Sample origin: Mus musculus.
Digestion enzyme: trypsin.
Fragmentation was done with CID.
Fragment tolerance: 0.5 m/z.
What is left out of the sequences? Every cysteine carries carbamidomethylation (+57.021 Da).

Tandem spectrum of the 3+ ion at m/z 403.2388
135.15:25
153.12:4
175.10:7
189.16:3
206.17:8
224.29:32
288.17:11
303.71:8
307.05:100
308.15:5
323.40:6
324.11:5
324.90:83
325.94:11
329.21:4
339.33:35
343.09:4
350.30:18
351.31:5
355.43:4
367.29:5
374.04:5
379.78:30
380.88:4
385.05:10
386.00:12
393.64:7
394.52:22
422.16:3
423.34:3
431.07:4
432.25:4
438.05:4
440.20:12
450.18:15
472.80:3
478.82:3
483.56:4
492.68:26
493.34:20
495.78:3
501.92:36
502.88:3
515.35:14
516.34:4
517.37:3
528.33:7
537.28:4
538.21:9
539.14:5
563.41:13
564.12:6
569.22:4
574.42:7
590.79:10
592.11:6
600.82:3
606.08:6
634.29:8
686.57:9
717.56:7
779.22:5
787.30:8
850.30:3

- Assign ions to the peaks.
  {"y1 +K(+6)": 153.12, "y2 +A": 224.29, "y4 +SE": 440.20, "y5 +K(+6)": 574.42, "y5²⁺": 288.17, "y7²⁺ +LA": 379.78, "y9²⁺ +ED": 501.92, "b2 +AK(+6)": 206.17, "b4 +ED": 450.18, "b5 +L": 563.41, "b6 +A": 634.29, "b7²⁺ +K(+6)": 385.05, "b10²⁺ +SEA": 528.33, "y1-H2O": 135.15, "b2-NH3": 189.16, "b4-H2O": 432.25, "a3": 307.05, "b9²⁺ or y9-H2O²⁺": 492.68}

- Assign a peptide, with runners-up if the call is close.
  AK(+6)EDLAK(+6)SEAK(+6) [very high]

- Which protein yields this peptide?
  Myosin-4 (Myh4, Q5SX39), residues 863 to 873.

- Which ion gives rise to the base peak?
  The peak at m/z 307.05 is a3: the first 3 residues (AKE), charge 1+, minus CO.